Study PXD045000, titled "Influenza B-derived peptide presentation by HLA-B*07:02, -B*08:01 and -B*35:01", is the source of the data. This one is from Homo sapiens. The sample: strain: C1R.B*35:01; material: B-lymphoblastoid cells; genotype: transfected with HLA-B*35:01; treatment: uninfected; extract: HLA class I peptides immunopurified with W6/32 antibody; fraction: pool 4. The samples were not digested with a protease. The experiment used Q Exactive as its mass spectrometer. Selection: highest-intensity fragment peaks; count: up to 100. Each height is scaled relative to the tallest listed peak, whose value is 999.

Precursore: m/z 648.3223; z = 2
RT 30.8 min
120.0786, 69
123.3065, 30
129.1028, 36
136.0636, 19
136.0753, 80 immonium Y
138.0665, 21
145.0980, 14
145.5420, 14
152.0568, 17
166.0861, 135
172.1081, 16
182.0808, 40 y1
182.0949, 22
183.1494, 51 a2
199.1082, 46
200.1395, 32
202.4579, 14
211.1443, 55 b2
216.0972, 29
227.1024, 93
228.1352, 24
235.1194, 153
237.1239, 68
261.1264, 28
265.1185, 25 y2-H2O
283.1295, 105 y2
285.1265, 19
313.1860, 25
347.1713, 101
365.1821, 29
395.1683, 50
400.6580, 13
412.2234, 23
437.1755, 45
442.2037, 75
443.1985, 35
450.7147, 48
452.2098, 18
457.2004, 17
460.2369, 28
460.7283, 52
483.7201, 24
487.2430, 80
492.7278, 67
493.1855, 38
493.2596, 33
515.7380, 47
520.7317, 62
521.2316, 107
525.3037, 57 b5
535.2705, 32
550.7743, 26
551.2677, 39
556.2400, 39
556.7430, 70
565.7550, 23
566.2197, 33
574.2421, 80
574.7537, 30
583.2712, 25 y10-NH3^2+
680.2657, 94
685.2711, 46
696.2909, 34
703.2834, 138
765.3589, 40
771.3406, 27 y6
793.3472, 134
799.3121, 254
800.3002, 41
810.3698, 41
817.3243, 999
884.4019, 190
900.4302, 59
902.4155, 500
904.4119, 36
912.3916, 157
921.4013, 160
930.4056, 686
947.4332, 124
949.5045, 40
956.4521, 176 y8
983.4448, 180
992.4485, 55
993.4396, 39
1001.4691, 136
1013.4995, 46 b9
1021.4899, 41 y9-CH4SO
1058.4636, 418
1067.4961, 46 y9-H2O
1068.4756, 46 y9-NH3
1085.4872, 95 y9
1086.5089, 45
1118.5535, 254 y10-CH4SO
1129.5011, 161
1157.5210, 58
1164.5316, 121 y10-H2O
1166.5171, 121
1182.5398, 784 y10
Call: IPEGKIM(+15.99)NNTY (high, 99%)
PTMs: oxidation on M7; Elemental formula: C56H90N14O19S; Calculated monoisotopic mass: 1294.6227 Da; Explained intensity: 22%; Bonds covered: 6 of 10; Protein: Zinc finger FYVE domain-containing protein 26 (ZFYVE26, Q68DK2); Protein positions: 2149-2159; Organism: Homo sapiens; Precursor neutral mass: 1294.630 Da
Looks chimeric with: HPSDHENIQAF (2+, m/z 647.80): 166.0861 (y1) | 235.1194 (b2) | 237.1239 (y2) | 365.1821 (y3) | 437.1755 (b4) | 703.2834 (b6) | 817.3243 (b7) | 930.4056 (b8) | 1058.4636 (b9) | 1129.5011 (b10) | 1157.5210 (y10)